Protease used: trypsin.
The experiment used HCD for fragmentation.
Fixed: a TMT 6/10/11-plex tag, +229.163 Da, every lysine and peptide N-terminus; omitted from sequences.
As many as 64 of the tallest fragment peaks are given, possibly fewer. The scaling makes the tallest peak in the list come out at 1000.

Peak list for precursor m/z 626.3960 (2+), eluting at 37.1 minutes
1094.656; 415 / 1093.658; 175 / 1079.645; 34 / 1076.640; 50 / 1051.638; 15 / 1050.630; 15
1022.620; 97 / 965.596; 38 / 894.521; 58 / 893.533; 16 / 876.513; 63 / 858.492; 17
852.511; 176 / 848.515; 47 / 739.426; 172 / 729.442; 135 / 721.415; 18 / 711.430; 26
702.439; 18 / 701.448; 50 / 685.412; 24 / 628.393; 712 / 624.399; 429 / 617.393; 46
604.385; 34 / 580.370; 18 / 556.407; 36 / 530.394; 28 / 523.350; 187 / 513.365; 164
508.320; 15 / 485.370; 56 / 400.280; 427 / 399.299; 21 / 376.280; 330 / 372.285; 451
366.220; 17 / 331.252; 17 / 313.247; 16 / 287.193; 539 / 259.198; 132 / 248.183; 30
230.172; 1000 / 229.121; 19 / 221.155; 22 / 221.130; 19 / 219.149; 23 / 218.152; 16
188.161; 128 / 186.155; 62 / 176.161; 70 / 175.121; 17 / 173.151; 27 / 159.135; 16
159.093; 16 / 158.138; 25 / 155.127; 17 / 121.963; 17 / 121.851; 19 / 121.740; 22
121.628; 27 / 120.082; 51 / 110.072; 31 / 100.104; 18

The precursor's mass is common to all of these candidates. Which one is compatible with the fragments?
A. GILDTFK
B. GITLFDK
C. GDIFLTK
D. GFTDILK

The answer is GILDTFK, option A. Matched b and y ions per candidate: 12 for A, 6 for B, 4 for C and 4 for D.

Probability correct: 0.99
Interpreted peaks: imm. F at 120.082; LD internal at 229.121; tag ion at 230.172; a1 at 259.198; b1 at 287.193; a2 at 372.285; y1 at 376.280; b2 at 400.280; a3 at 485.370; b3 at 513.365; y2 at 523.350; prec-H2O^2+ at 617.393; y3 at 624.399; b4 at 628.393; a5 at 701.448; b5-H2O at 711.430; y4-H2O at 721.415; b5 at 729.442; y4 at 739.426; a6 at 848.515; y5 at 852.511; b6-H2O at 858.492; b6 at 876.513; y6 at 965.596